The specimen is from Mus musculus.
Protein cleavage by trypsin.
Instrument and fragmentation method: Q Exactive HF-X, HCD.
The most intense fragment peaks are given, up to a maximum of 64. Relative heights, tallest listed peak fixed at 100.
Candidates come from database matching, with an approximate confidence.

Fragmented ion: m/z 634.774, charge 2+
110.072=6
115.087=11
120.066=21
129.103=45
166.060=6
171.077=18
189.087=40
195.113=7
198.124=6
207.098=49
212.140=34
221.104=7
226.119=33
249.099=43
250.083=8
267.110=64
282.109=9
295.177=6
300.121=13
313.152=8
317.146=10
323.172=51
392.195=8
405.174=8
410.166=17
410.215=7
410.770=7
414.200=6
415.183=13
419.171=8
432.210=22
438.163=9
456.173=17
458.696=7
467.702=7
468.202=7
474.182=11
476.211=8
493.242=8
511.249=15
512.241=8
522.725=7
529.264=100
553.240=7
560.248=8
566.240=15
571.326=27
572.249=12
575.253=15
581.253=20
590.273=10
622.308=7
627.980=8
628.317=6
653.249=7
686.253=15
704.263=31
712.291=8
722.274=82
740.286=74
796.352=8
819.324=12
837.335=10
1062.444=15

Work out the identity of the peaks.
110.072 is imm H; 120.066 is y1; 189.087 is y2-18; 195.113 is int. PP; 198.124 is int. PQ-28; 207.098 is y2; 226.119 is int. PQ; 249.099 is b2-18; 267.110 is b2; 282.109 is int. PDS-18; 300.121 is int. PDS; 313.152 is int. PQS; 317.146 is y3-18; 323.172 is int. PPQ; 410.166 is b8-18^2; 414.200 is y4-18; 415.183 is y4-17; 419.171 is b8^2; 432.210 is y4; 458.696 is b9-18^2; 467.702 is b9^2; 468.202 is b9^2 M+1; 474.182 is int. PDSSS; 511.249 is y5-18; 512.241 is y5-17; 522.725 is b10-18^2; 529.264 is y5; 566.240 is b11-18^2; 575.253 is b11^2; 653.249 is b6; 712.291 is a7; 722.274 is b7-18; 740.286 is b7; 819.324 is b8-18; 837.335 is b8; 1062.444 is b10

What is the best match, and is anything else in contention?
{"EHPDSSSPPQST": "secure, 99%"}